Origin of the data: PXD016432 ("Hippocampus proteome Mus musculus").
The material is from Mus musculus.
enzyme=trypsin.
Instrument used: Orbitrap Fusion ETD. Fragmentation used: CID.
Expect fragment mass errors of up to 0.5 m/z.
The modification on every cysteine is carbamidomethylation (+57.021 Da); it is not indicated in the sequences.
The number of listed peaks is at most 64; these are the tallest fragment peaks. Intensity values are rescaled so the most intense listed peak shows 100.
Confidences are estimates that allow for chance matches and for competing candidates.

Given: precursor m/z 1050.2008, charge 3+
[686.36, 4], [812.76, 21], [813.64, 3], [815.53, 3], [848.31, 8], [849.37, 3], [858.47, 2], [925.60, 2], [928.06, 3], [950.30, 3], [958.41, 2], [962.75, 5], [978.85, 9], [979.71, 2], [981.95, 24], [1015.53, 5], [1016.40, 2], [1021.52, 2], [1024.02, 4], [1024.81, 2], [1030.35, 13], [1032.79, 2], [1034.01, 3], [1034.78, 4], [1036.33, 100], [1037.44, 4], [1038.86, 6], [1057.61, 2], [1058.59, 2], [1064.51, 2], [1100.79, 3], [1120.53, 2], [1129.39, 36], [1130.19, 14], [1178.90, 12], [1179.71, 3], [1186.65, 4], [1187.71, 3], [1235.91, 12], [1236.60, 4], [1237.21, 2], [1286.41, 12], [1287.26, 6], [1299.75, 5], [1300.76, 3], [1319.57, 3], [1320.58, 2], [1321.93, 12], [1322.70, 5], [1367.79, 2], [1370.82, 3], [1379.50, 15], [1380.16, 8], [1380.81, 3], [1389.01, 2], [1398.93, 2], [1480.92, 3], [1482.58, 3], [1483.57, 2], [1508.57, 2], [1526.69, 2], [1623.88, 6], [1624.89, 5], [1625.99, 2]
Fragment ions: 686.36 y6; 812.76 y14++; 815.53 y7; 848.31 y15++; 978.85 y18++; 981.95 b19++; 1036.33 a10; 1057.61 y9; 1058.59 y9 isotope; 1064.51 b10; 1100.79 y20++; 1129.39 y21++; 1178.90 y22++; 1186.65 y10; 1187.71 y10 isotope; 1235.91 y23++; 1286.41 y24++; 1299.75 y11; 1300.76 y11 isotope; 1321.93 y25++; 1379.50 y26++ or b26-H2O++; 1623.88 y14; 1624.89 y14 isotope
Best match: [Carbamyl]-YGKDATNVGDEGGFAPNILENKEALELLK
Chance of being right: 0.80